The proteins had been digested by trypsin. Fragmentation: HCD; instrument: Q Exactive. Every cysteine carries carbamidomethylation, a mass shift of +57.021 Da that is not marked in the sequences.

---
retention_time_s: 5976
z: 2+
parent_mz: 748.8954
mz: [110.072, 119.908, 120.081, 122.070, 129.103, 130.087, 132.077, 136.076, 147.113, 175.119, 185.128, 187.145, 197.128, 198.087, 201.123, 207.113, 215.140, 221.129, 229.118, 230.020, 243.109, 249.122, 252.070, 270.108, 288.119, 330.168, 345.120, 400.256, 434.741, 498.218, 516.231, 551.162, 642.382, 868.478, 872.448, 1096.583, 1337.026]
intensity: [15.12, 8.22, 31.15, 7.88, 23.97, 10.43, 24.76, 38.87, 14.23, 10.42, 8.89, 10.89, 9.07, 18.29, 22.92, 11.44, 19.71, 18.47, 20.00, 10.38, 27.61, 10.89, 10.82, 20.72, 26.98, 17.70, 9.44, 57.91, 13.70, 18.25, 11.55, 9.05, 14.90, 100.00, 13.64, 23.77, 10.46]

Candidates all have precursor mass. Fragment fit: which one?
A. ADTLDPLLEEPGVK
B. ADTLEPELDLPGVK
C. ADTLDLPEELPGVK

C (ADTLDLPEELPGVK). Matched b and y ions by option: 5 for A, 4 for B and 8 for C.

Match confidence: confident
What each peak is: 129.10 -> y1-H2O+; 130.09 -> y1-NH3+; 147.11 -> y1+; 187.15 -> internal TL-CO; 197.13 -> internal TL-H2O; 201.12 -> internal LD-CO; 215.14 -> internal TL; 229.12 -> internal LD; 270.11 -> b3-H2O+; 288.12 -> b3+; 330.17 -> internal DTL; 400.26 -> y4+; 434.74 -> y8++; 498.22 -> b5-H2O+; 516.23 -> b5+; 642.38 -> y6+; 868.48 -> y8+; 1096.58 -> y10+